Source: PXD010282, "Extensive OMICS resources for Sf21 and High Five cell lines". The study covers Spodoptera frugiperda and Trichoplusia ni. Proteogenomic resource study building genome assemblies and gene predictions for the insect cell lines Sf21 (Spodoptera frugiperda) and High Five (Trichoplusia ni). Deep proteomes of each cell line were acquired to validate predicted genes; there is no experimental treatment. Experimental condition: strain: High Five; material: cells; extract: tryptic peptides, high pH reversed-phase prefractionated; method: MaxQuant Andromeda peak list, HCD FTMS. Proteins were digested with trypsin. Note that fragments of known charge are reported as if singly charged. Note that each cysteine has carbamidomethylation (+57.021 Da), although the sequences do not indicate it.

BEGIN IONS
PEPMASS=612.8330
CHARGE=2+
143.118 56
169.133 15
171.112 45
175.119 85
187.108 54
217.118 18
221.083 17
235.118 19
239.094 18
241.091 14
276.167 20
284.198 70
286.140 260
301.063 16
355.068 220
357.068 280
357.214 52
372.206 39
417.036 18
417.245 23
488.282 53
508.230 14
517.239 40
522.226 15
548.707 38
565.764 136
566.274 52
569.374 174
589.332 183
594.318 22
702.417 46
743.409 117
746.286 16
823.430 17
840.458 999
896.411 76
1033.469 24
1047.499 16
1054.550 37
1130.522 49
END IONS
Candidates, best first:
1) GLDVPPVAAETR - 99%
PTMs: none; Chemical formula: C53H89N15O18; Monoisotopic mass: 1223.6510 Da; Precursor error: +0.4 ppm; Matched intensity: 48%; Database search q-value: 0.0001; Precursor neutral mass: 1223.651 Da; Order taken from the database: G1-L2, P6-E10
Ion assignments: {"a2": 143.118, "b2": 171.112, "y1": 175.119, "y2": 276.167, "b3": 286.140, "y7^2+": 372.206, "y7": 743.409, "y8-NH3": 823.430, "y8": 840.458, "y10": 1054.550}